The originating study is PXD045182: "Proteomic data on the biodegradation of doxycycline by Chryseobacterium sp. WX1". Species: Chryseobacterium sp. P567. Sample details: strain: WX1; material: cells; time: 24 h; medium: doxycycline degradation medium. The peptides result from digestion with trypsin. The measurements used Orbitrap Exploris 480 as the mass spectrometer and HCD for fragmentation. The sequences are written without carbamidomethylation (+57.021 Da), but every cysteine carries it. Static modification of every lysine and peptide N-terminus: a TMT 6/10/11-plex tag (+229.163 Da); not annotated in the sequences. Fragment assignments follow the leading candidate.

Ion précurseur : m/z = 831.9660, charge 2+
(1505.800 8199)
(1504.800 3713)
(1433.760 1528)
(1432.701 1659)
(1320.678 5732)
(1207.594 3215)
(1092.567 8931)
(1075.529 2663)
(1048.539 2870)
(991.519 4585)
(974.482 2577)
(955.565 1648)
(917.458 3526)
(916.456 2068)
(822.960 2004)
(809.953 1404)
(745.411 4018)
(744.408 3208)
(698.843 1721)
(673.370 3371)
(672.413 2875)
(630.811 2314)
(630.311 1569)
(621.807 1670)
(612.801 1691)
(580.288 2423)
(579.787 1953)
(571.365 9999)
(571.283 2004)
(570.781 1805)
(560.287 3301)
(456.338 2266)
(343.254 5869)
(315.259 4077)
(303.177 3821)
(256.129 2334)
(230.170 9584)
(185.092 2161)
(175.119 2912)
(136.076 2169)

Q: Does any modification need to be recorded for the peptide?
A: The answer is no.

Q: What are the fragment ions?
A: 175.119 = y1 +R, 303.177 = y3 +GA, 991.519 = y9, 1092.567 = y10 +T, 1207.594 = y11 +D, 1320.678 = y12 +L, 343.254 = b1 +I, 456.338 = b2 +L, 571.365 = b3 +D, 672.413 = b4 +T, 955.565 = b7 +PVS, 315.259 = a1, 822.960 = precursor-H2O²⁺, 136.076 = Imm-Y, 230.170 = tag ion

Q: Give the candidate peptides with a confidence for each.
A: ILDTPVSYLEGAR
Probability: 0.99